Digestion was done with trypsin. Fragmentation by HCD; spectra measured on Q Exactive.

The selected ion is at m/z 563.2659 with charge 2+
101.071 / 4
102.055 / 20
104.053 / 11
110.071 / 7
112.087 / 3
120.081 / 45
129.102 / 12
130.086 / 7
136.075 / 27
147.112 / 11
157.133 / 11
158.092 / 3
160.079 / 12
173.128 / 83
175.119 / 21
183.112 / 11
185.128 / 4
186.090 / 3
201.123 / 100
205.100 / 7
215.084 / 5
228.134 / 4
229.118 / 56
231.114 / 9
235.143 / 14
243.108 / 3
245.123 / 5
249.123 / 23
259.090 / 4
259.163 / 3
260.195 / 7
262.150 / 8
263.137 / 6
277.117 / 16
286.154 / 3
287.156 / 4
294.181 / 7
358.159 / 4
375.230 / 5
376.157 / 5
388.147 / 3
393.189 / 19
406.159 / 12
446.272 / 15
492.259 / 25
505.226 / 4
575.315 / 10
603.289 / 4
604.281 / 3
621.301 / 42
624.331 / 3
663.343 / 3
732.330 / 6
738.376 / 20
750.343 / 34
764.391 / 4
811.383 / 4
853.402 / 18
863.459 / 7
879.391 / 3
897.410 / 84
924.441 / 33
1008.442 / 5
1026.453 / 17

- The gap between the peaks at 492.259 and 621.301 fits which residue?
  The step is 129.042; glutamate (E) has residue mass 129.043 and matches it.

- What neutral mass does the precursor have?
  Neutral mass: 1124.517 Da; formula: (m/z − 1.00728) × 2.

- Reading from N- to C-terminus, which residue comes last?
  R = arginine.

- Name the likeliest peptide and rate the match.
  {"VEFEEVMSR": 0.99}

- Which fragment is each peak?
  102.055	imm. E
104.053	imm. M
112.087	imm. R-17
120.081	imm. F
158.092	y1-17
175.119	y1
201.123	a2
229.118	b2
231.114	int. VM
245.123	y2-17
249.123	int. EF-28
259.090	int. EE
262.150	y2
277.117	int. EF
358.159	int. EEV
388.147	int. EFE-18
393.189	y3
406.159	int. EFE
492.259	y4
505.226	b4
603.289	y5-18
621.301	y5
732.330	y6-18
750.343	y6
897.410	y7
1008.442	y8-18
1026.453	y8

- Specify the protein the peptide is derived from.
  Cleavage and polyadenylation specificity factor subunit 6 (Cpsf6, Q9VSH4), residues 446 to 454.

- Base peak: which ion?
  m/z 201.123 represents a2, namely the first 2 residues (VE), charge 1+, minus CO.

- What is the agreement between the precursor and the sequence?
  The m/z calculates to 563.2659, so the error is 0.0 ppm.